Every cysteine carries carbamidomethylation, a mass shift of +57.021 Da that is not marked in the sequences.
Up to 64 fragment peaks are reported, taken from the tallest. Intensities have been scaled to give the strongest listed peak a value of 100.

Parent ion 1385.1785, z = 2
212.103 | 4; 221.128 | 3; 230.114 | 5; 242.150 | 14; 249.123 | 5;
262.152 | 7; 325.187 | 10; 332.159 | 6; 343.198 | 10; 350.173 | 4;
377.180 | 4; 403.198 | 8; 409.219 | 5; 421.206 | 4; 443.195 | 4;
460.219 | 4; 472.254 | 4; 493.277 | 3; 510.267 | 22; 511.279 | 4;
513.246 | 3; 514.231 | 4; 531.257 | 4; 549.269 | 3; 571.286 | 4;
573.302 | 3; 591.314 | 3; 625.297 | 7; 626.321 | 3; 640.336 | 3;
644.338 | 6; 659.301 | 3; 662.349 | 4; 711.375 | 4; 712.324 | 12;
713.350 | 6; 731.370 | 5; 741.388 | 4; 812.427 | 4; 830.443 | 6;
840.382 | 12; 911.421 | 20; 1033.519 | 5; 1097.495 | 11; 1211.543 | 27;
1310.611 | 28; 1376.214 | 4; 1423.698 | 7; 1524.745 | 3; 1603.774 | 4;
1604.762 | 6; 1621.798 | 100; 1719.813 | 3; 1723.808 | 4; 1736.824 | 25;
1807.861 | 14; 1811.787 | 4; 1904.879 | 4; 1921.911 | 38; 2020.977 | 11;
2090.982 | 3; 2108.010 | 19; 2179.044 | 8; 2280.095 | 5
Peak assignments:
mz,ion
262.152,y2
409.219,y3
510.267,y4
625.297,y5
712.324,y6
840.382,y7
911.421,y8
1097.495,y9
1211.543,y10
1310.611,y11
1423.698,y12
1524.745,y13
1621.798,y14
1736.824,y15
1807.861,y16
1921.911,y17
2020.977,y18
2108.010,y19
2179.044,y20
2280.095,y21
242.150,b2
343.198,b3
591.314,b5
662.349,b6
1603.774,y14-18
1604.762,y14-17
1719.813,y15-17
1904.879,y17-17
2090.982,y19-17
325.187,b3-18
472.254,b4-18
573.302,b5-18
644.338,b6-18
731.370,b7-18
830.443,b8-18
212.103,int(QT-18)
221.128,int(TF-28)
230.114,int(QT)
249.123,int(TF)
332.159,int(TFT-18)
350.173,int(TFT)
377.180,int(QTF)
421.206,int(TFTA)
Leading candidate: IQTFTASVNADPTIVNWAQSDTFSR
Reliability: near certain, 99%
Mods: none; Calculated mass: 2768.3406 Da; Cleavages seen: 22 of 24; Precursor neutral mass: 2768.342 Da; Order taken from the database: I1-Q2, S24-R25

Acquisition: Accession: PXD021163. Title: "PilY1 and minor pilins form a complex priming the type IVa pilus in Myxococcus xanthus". Taxon: Myxococcus xanthus DK 1622. Conditions of this sample: strain: DK1622 derivative. Enzyme: trypsin. Acquisition was done on Q Exactive.